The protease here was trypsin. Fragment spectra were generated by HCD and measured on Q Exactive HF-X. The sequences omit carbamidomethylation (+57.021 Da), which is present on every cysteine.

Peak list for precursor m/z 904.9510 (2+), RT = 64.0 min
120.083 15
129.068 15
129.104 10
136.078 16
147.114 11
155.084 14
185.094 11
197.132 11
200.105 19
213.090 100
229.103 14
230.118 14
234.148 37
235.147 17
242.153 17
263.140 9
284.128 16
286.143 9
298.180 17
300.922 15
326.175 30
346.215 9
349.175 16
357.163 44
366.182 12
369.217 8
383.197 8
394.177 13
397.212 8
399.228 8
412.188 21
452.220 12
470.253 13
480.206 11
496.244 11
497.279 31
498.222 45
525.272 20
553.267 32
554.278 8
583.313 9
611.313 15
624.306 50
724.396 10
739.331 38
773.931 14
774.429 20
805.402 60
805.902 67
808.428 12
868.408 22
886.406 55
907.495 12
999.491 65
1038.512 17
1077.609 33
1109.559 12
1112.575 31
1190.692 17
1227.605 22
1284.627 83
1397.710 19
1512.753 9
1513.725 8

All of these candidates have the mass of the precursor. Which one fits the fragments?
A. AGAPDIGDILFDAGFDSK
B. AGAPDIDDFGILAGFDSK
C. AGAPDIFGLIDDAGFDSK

The answer is A. Count of matched b and y ions: 18 for A, 14 for B and 14 for C.

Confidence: 99%
Peak annotations: 120.083 [imm. F]; 129.068 [b2]; 129.104 [y1-H2O]; 147.114 [y1]; 185.094 [int(PD-CO)]; 200.105 [b3]; 213.090 [int(PD)]; 234.148 [y2]; 284.128 [int(APD)]; 286.143 [int(DIG)]; 326.175 [int(PDI)]; 349.175 [y3]; 383.197 [int(PDIG)]; 394.177 [b5-H2O]; 397.212 [int(APDI)]; 399.228 [int(IGDI)]; 412.188 [b5]; 496.244 [y4]; 497.279 [a6]; 498.222 [int(PDIGD)]; 525.272 [b6]; 553.267 [y5]; 611.313 [int(PDIGDI)]; 624.306 [y6]; 739.331 [y7]; 805.402 [y15(2+)]; 805.902 [y15(2+) 13C]; 886.406 [y8]; 999.491 [y9]; 1112.575 [y10]; 1227.605 [y11]; 1284.627 [y12]; 1397.710 [y13]; 1512.753 [y14]
Likely interfering peptide: VYPMQIGLVYDALAAGK, charge 2, m/z 905.00; its peaks: 263.140 [b2]; 346.215 [y4]; 808.428 [y8]; 907.495 [y9]; 1077.609 [y11]; 1190.692 [y12]